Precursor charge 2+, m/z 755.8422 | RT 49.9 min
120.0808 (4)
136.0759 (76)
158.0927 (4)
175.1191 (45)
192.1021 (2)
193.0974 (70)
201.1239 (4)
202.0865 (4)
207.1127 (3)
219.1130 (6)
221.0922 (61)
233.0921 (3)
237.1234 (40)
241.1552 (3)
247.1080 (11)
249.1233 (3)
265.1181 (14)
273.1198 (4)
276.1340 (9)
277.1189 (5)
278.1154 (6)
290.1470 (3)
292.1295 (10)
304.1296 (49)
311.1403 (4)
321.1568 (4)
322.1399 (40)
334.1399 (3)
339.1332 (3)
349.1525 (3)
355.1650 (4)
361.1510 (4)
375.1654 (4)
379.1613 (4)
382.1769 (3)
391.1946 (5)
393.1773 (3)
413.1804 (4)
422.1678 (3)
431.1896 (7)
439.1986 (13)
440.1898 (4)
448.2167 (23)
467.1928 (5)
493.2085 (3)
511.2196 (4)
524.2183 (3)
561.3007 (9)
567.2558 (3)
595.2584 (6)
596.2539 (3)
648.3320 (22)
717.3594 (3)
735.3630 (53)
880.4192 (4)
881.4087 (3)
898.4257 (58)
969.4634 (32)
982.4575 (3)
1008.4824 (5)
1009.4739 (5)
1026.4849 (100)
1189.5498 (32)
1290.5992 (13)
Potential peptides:
* GYTYGAYSSIGTDR (0.99)
Modified residues: none | Formula: C66H95N17O24 | Calculated monoisotopic mass: 1509.6736 Da | Precursor error: -2.5 ppm | Bond coverage: 12 of 13 | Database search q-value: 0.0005 | Species: Echinicola pacifica
Interpreted peaks:
m/z 1026.4849: y10+
m/z 136.0759: imm. Y
m/z 193.0974: a2+
m/z 221.0922: b2+
m/z 898.4257: y8+
m/z 735.3630: y7+
m/z 304.1296: b3-H2O+
m/z 175.1191: y1+
m/z 322.1399: b3+
m/z 237.1234: internal YT-CO
m/z 1189.5498: y11+
m/z 969.4634: y9+
m/z 448.2167: y4+
m/z 648.3320: y6+
m/z 265.1181: internal YT
m/z 1290.5992: y12+
m/z 247.1080: internal YT-H2O
m/z 292.1295: internal YGA
m/z 561.3007: y5+
m/z 431.1896: y4-NH3+
m/z 391.1946: y3+
m/z 1008.4824: y10-H2O+
m/z 467.1928: b4-H2O+
m/z 273.1198: y2-NH3+
m/z 158.0927: y1-NH3+
m/z 880.4192: y8-H2O+
m/z 379.1613: internal GAYS
m/z 201.1239: internal SI
m/z 717.3594: y7-H2O+
m/z 393.1773: internal TYGA
m/z 290.1470: y2+
m/z 881.4087: y8-NH3+
m/z 524.2183: b5-H2O+

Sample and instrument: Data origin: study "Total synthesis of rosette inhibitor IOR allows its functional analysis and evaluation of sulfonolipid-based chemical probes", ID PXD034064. enzyme=trypsin.